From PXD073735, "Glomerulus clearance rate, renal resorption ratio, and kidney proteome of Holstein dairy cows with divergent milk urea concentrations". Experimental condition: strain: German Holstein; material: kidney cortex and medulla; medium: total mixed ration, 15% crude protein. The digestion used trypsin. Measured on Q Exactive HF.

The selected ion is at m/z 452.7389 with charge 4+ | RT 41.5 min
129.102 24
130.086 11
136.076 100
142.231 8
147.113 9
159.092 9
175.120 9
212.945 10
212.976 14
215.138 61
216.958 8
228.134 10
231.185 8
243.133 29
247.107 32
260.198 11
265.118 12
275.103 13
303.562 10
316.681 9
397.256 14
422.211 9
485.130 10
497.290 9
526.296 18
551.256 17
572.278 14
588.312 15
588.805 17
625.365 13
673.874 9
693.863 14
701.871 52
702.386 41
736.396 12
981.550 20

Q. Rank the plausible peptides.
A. IEYGGLGHEVQVEHIK
Confidence: secure, 99%

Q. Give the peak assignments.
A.
mz,ion
129.10,y(1)-H2O+
130.09,y(1)-NH3+
136.08,imm Y
147.11,y(1)+
215.14,a(2)+
228.13,VQ internal
243.13,b(2)+
260.20,y(2)+
397.26,y(3)+
526.30,y(4)+
588.31,y(10)++
625.37,y(5)+
701.87,y(13)++
736.40,y(6)-NH3+
981.55,y(8)+

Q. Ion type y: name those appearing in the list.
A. y1, y2, y3, y4, y5, y8, y10 and y13.

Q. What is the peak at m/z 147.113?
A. m/z 147.113 = y(1)+; the last residue (K), charge 1+.